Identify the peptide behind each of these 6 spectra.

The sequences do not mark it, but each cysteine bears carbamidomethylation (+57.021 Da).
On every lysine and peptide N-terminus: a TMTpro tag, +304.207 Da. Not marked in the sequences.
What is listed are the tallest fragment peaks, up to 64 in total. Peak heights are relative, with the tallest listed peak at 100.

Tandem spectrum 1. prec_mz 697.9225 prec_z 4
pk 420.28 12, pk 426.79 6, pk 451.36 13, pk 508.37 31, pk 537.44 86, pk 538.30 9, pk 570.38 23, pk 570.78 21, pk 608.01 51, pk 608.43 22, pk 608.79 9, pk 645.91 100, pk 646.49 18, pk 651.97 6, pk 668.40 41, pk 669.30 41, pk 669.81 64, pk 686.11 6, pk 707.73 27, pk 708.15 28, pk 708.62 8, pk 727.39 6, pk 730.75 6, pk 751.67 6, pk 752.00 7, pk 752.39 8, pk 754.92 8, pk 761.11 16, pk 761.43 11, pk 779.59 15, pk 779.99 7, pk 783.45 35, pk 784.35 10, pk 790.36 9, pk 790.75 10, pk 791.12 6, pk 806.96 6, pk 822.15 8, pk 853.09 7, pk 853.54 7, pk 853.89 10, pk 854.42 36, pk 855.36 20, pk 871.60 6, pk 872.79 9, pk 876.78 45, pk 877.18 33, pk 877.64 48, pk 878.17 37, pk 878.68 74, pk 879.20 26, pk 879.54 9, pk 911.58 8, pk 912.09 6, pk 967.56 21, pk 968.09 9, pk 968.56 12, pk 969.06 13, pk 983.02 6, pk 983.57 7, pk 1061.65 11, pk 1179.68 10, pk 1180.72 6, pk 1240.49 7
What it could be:
#1 DKPLKDVIIADCGK (confident, 99%)
Ions assigned:
420.28,b1
426.79,b2 2+
451.36,y1
508.37,y2
645.91,b9 3+
668.40,y3
669.81,b10 3+
761.43,b12 3+
783.45,y4
784.35,y4 M+1
790.75,y13 3+
854.42,y5
911.58,b8 2+ or y11-H2O 2+
967.56,y6
968.09,b9 2+
969.06,y12 2+
1061.65,b11 2+
1179.68,y8
1180.72,y8 M+1

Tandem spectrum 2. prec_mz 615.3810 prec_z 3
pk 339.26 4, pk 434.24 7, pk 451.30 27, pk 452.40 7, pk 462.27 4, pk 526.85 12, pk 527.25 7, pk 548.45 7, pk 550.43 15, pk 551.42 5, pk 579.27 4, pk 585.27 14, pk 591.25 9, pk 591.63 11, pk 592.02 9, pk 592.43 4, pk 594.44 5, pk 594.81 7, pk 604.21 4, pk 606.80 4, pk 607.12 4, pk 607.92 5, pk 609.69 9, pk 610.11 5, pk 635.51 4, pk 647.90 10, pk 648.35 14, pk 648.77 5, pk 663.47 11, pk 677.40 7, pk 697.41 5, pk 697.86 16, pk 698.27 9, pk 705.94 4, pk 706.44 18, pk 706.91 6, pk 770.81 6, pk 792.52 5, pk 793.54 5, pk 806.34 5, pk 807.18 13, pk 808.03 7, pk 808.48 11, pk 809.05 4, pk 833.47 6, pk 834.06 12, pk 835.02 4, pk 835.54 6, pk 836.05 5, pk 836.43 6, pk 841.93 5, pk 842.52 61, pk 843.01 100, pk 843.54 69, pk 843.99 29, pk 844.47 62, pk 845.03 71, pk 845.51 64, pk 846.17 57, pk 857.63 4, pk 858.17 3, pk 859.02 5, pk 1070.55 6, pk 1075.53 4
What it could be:
#1 EGKEEIVK (fairly confident, 90%)
Ions assigned:
451.30,y1
452.40,y1 M+1
526.85,b4 2+
550.43,y2
551.42,y2 M+1
591.63,b5 2+
609.69,prec-H2O 3+
648.35,b6 2+
663.47,y3
677.40,y6 2+
706.44,y7 2+
792.52,y4

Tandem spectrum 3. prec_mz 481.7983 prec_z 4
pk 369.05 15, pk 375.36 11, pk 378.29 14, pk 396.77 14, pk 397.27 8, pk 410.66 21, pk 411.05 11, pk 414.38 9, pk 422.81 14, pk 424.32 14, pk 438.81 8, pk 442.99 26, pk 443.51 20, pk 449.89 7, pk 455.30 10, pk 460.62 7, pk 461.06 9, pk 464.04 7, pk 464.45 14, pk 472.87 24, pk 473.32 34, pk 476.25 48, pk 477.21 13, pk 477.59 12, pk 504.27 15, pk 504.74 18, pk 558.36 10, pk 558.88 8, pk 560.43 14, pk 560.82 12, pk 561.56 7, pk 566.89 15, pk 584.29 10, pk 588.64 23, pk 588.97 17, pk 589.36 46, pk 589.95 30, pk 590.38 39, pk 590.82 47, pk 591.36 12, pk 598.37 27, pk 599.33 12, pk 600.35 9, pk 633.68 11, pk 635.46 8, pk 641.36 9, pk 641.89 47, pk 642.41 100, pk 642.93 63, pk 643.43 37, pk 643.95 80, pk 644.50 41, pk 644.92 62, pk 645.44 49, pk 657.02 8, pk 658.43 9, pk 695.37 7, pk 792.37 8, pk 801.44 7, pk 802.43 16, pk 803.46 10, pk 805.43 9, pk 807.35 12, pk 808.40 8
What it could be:
#1 RKPAAPPPSPAAR (fairly confident, 90%)
Ions assigned:
396.77,y8 2+
414.38,y4
477.59,prec-H2O 4+
598.37,y6
599.33,y6 M+1
695.37,y7
792.37,y8

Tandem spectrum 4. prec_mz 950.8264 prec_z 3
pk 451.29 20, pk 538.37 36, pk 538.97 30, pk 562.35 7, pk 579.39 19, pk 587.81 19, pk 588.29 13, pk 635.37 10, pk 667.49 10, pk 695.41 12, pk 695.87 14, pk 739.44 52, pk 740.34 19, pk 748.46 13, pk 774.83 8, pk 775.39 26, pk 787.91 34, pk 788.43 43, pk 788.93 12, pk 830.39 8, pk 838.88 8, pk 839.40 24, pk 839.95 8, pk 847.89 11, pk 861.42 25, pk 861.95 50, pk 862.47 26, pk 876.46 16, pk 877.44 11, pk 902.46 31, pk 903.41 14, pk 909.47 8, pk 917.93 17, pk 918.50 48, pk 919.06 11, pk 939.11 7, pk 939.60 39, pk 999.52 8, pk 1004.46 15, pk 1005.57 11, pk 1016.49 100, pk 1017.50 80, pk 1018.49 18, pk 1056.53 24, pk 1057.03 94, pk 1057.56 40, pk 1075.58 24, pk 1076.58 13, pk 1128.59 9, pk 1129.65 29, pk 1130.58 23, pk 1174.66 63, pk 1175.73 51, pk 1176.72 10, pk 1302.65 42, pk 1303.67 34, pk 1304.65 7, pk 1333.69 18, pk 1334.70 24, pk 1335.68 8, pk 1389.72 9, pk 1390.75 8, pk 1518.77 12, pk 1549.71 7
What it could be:
#1 SDQLQQAVQSQGFINYCQK (confident, 99%)
Ions assigned:
451.29,y1
538.37,b7 2+
562.35,y2-NH3
579.39,y2
587.81,b8 2+
635.37,b3
667.49,y8 2+
695.41,b10 2+
739.44,y3
740.34,y3 M+1
748.46,b4
775.39,y10 2+
787.91,b12 2+
839.40,y11 2+
861.42,b13 2+
876.46,b5
877.44,b5 M+1
902.46,y4
903.41,y4 M+1
917.93,b14 2+
999.52,y5-NH3
1004.46,b6
1005.57,b6 M+1
1016.49,y5
1017.50,y5 M+1
1057.03,b16 2+
1057.56,b7-H2O
1075.58,b7
1076.58,b7 M+1
1129.65,y6
1130.58,y6 M+1
1174.66,b8
1175.73,b8 M+1
1302.65,b9
1303.67,b9 M+1
1333.69,y8
1389.72,b10
1390.75,b10 M+1

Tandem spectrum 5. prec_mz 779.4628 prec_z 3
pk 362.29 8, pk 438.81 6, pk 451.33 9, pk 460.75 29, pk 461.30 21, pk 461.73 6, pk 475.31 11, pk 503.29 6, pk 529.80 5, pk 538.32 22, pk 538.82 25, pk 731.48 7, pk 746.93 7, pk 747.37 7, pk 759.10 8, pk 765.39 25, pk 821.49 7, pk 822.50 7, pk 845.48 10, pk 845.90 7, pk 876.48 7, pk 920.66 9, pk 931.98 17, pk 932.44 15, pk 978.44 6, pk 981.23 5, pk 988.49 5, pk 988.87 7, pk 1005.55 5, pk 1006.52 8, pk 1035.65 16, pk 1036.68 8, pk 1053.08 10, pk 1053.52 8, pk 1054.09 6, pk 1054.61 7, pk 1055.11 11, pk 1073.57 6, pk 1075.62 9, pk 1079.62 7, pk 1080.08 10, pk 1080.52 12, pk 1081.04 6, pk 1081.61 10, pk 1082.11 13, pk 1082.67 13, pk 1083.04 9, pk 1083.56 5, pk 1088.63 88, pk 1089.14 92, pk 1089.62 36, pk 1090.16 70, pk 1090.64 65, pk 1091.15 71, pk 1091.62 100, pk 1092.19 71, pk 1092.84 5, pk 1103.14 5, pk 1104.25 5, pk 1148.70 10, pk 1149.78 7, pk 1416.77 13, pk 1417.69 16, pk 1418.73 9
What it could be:
#1 GIGTNEQAIIDVLTKR (fairly confident, 90%)
Ions assigned:
362.29,b1
460.75,y5 2+
475.31,b2
538.32,b8 2+
747.37,b5
821.49,y4
876.48,b6
920.66,y5
931.98,y14 2+
1035.65,y6
1036.68,y6 M+1
1075.62,b8
1082.11,b15 2+
1148.70,y7
1149.78,y7 M+1
1416.77,b11

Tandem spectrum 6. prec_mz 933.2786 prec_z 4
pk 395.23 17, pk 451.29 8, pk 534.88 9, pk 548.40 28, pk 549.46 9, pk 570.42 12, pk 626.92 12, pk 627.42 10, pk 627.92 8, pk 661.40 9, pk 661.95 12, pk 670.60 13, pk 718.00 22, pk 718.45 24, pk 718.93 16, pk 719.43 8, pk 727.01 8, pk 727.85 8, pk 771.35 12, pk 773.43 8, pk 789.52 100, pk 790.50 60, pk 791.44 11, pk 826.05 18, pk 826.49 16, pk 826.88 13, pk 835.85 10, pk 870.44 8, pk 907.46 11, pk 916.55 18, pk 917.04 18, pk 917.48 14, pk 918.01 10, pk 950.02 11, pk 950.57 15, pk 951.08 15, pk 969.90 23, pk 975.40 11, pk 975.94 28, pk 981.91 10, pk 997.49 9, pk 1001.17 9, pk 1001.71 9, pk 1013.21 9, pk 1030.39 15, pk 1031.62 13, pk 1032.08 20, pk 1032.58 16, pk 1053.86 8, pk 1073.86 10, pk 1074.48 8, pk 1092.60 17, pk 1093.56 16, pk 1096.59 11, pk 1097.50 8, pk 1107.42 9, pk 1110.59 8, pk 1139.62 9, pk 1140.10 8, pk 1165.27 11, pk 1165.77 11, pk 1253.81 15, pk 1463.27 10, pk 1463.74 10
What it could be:
#1 LGGQLPVVAISLSEYPASGALSQPTSIPGSPK (fairly confident, 90%)
Ions assigned:
395.23,y5 2+
451.29,y1
548.40,y2
549.46,y2 M+1
727.01,b12 2+
773.43,b5
789.52,y5
790.50,y5 M+1
870.44,b6
950.02,y17 2+
1139.62,y20 2+ or b9

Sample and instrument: The sample was taken from Homo sapiens. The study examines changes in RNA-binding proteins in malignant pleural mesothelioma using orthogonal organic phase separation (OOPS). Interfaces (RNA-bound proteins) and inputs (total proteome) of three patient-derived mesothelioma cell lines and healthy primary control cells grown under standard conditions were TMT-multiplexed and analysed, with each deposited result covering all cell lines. Recorded for this sample: material: cultured cells; mixed conditions: mesothelioma patient-derived cell lines 7T, 8T, 13T and healthy primary control cells. Proteins were digested with trypsin. Fragmentation by CID; spectra measured on Orbitrap Fusion Lumos. MS2 resolution: low (0.5 m/z tolerance).